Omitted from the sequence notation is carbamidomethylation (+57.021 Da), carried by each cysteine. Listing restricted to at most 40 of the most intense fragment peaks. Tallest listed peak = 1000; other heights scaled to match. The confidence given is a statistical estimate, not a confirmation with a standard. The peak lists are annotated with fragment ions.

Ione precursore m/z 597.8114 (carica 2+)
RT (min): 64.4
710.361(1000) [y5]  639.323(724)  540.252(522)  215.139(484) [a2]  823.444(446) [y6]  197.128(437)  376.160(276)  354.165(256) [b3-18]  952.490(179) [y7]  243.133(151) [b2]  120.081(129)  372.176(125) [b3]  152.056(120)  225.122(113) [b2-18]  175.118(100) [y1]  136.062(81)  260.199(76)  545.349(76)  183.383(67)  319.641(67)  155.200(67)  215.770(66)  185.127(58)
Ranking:
1. ELEISVYWR - confident
Modifications: none | Chemical formula: C56H83N13O16 | Theoretical neutral mass: 1193.6081 Da | Mass error: +0.1 ppm | Backbone bonds with an ion: 4 of 8 | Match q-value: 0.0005 | Protein: Serine/threonine-protein kinase N2 (PKN2, Q16513) | Protein's organism: Homo sapiens

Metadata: The sample was sourced from Homo sapiens. Proteomic and phosphoproteomic profiling of a panel of AML, esophageal and hepatocellular carcinoma cell lines, each grown in three independent cultures, to train a machine learning model that ranks anti-cancer drugs by efficacy. Runs are basal profiles without drug treatment. Experimental condition: material: cancer cell line. Proteins were proteolysed with trypsin. The experiment used Q Exactive Plus as its mass spectrometer.